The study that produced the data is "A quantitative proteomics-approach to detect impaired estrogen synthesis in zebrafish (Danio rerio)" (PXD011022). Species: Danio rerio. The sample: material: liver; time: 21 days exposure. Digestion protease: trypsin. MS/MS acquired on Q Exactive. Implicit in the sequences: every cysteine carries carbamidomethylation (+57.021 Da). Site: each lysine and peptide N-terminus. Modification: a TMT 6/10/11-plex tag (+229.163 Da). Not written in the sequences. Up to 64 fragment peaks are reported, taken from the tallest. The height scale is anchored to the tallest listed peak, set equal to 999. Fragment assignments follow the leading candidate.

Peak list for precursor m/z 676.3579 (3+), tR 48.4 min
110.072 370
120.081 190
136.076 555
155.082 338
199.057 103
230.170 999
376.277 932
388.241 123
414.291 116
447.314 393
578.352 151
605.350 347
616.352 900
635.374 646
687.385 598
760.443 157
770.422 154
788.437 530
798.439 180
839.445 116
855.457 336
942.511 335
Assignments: 136.076 -> immonium Y; 155.082 -> internal-PG; 230.170 -> intact tag; 376.277 -> y1; 388.241 -> b2; 447.314 -> y2; 578.352 -> y3; 616.352 -> b4; 635.374 -> y4; 687.385 -> b5; 760.443 -> a6; 770.422 -> b6-H2O; 788.437 -> b6; 798.439 -> y5; 855.457 -> y6; 942.511 -> b8
Top candidate: ASLDATPGMVGYGMAK (confident)
Modifications: only the fixed ones
Intensity explained: 86%
Backbone bonds with an ion: 11 of 15
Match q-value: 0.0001
Source protein: Dihydropteridine reductase (qdpra, A7YT77)
Protein positions: 133-148
Organism: Danio rerio
Measured neutral mass: 2026.052 Da